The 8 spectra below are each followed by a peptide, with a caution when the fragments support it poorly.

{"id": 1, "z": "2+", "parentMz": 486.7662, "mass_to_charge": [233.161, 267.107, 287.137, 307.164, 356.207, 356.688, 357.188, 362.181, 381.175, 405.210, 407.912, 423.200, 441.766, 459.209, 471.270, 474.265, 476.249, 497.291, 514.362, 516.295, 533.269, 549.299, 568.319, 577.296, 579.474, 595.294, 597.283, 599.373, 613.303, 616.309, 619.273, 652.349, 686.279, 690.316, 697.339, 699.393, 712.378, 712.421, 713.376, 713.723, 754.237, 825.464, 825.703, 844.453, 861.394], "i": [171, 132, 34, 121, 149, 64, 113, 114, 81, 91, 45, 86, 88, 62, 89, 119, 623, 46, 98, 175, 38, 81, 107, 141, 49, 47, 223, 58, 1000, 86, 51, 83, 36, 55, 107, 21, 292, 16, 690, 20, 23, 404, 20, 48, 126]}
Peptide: FLVHATER (99%)
Calculated monoisotopic mass: 971.5189 Da | Precursor error: -1.0 ppm | Intensity explained: 46% | Species: Homo sapiens | Termini: one end was not made by the enzyme
Marked peaks: 233.161 [a2] | 287.137 [y2-17] | 356.688 [y6^2+] | 405.210 [y3] | 476.249 [y4] | 497.291 [b4] | 568.319 [b5] | 595.294 [y5-18] | 613.303 [y5] | 712.378 [y6] | 825.464 [y7]

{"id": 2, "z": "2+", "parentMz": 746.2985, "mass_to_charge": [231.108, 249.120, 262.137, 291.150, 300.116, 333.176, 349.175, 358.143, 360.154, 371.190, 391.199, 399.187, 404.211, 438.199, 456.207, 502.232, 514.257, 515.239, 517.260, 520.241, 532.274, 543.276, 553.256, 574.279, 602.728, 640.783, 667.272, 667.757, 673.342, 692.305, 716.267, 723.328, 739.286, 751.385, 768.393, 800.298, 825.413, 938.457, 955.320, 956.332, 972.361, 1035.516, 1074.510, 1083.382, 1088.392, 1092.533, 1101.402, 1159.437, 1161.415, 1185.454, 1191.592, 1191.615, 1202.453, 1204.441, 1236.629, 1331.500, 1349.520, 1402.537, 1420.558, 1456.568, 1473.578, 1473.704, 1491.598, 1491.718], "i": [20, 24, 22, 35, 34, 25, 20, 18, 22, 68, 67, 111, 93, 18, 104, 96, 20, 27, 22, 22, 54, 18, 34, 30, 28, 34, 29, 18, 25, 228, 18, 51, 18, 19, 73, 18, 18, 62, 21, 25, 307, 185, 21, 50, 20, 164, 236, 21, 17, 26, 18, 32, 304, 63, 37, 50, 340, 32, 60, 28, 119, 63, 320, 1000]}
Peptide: unidentified

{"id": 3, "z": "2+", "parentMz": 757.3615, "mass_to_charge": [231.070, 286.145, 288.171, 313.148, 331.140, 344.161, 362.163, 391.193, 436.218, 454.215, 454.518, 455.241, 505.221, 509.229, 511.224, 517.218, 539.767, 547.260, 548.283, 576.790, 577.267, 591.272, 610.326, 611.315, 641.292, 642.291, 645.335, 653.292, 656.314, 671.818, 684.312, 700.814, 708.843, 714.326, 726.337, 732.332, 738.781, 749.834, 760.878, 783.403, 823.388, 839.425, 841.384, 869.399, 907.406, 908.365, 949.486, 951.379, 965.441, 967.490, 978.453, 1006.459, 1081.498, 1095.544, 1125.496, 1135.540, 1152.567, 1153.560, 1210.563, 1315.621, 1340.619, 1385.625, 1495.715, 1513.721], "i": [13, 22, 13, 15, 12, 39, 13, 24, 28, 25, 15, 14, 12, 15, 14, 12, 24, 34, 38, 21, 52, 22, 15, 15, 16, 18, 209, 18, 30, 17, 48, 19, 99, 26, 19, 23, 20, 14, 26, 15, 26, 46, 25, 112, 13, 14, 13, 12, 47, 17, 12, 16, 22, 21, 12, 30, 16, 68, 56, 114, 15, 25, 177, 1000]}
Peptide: PTYGQQGHPNTWK (99%)
Calculated monoisotopic mass: 1512.7110 Da | Precursor error: -1.7 ppm | Intensity explained: 31% | Species: Homo sapiens | Termini: one end was not made by the enzyme
Marked peaks: 344.161 [b3-18] | 539.767 [y9-17^2+] | 547.260 [b5] | 548.283 [y4] | 576.790 [y10^2+] | 591.272 [b11^2+] | 645.335 [y5] | 684.312 [b12^2+] | 708.843 [y12^2+] | 714.326 [b7-18] | 732.332 [b7] | 839.425 [y7] | 869.399 [b8] | 949.486 [y8-18] | 967.490 [y8] | 1095.544 [y9] | 1135.540 [y10-17] | 1152.567 [y10] | 1315.621 [y11]

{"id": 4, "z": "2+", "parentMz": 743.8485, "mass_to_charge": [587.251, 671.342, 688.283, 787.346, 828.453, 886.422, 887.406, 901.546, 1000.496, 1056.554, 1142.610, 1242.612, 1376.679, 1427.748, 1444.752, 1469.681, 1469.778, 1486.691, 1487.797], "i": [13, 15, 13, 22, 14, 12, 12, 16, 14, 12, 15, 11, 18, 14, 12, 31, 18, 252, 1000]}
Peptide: EDDKLVVEC(+57.02)VMK, carrying a sodium ion in place of a proton (+21.982 Da) at an undetermined site (40%) or something else (60%)
Marked peaks: 688.283 [y5] | 787.346 [y6] | 886.422 [y7] | 1242.612 [y10] | 1486.691 [parent]

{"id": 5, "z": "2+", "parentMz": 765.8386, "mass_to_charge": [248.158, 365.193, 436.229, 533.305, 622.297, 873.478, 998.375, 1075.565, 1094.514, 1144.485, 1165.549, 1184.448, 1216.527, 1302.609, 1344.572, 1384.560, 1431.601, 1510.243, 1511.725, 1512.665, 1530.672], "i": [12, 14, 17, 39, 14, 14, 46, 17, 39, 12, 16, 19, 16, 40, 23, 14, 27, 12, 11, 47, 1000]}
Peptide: VSEADSSNADWVTK plus a sodium ion in place of a proton (+21.982 Da), site not determined (40%) or something else (60%)
Marked peaks: 248.158 [y2] | 533.305 [y4] | 998.375 [b10] | 1144.485 [y10] | 1184.448 [b11] | 1344.572 [y12] | 1384.560 [b13] | 1431.601 [y13] | 1530.672 [parent]

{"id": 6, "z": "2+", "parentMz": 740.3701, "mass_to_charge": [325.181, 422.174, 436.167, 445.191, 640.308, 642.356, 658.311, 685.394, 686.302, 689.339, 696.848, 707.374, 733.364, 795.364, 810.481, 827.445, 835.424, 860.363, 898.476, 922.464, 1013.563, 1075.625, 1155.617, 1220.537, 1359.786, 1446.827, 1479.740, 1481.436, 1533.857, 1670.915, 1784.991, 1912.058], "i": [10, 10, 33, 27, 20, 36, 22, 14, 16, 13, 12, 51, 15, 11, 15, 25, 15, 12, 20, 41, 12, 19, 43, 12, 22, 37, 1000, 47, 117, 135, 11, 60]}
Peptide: SLDEISQPAQELK, carrying a sodium ion in place of a proton (+21.982 Da) at an undetermined site (40%) or something else (60%)
Marked peaks: 445.191 [b4] | 640.308 [y11^2+] | 696.848 [y12^2+] | 707.374 [y6] | 835.424 [y7] | 922.464 [y8] | 1220.537 [b11]

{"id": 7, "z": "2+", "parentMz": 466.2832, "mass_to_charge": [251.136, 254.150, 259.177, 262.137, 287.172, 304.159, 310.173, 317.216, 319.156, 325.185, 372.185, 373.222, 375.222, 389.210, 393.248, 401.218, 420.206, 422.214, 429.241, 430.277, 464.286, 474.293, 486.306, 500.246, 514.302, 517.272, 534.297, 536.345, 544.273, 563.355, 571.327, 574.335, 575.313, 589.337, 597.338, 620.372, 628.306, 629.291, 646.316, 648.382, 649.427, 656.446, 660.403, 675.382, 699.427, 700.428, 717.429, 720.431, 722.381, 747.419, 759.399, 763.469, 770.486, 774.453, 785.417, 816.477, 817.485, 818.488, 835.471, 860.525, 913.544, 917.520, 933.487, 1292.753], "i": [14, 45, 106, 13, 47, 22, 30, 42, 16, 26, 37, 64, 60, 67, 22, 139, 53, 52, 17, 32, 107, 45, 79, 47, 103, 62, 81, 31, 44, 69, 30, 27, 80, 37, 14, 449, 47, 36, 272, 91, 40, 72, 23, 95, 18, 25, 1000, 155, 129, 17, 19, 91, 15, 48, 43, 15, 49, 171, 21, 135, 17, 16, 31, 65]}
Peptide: LTPGVFIGK (99%)
Calculated monoisotopic mass: 930.5539 Da | Precursor error: -2.2 ppm | Intensity explained: 44% | Species: Homo sapiens | Termini: one end was not made by the enzyme
Marked peaks: 254.150 [internal-PGV] | 317.216 [y3] | 401.218 [internal-PGVF] | 464.286 [y4] | 514.302 [internal-PGVFI] | 563.355 [y5] | 571.327 [internal-PGVFIG] | 597.338 [b6-18] | 620.372 [y6] | 717.429 [y7] | 818.488 [y8]

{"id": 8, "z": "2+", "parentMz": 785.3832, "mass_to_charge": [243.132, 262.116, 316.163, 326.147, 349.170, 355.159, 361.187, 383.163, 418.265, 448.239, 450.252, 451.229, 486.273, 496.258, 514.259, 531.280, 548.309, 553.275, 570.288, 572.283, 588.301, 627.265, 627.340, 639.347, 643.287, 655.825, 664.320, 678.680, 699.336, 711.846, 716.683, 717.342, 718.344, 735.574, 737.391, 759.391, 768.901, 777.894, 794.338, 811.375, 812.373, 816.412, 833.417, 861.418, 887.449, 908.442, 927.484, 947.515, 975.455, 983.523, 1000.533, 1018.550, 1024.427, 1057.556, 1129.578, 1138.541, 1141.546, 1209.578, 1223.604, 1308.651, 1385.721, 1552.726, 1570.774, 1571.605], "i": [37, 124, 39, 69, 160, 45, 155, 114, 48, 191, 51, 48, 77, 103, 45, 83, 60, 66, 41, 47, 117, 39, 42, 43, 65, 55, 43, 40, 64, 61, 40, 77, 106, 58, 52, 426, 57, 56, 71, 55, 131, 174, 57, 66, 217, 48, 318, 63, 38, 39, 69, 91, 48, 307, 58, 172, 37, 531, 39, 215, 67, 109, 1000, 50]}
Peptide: FNVAN(-17.03)GGPAPDVVSDK (70%) or something else (30%)
Marked peaks: 262.116 [b2] | 349.170 [y3] | 361.187 [b3] | 448.239 [y4] | 643.287 [b7] | 711.846 [y15^2+] | 759.391 [y7] | 794.338 [b9-17] | 811.375 [b9] | 908.442 [b10] | 927.484 [y9] | 1138.541 [y12] | 1209.578 [y13] | 1308.651 [y14]

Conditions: Sample: Homo sapiens. Peptides were generated by digestion with trypsin. Instrument: timsTOF Pro. Fragment m/z values are singly charged equivalents where a charge could be assigned, and as recorded otherwise.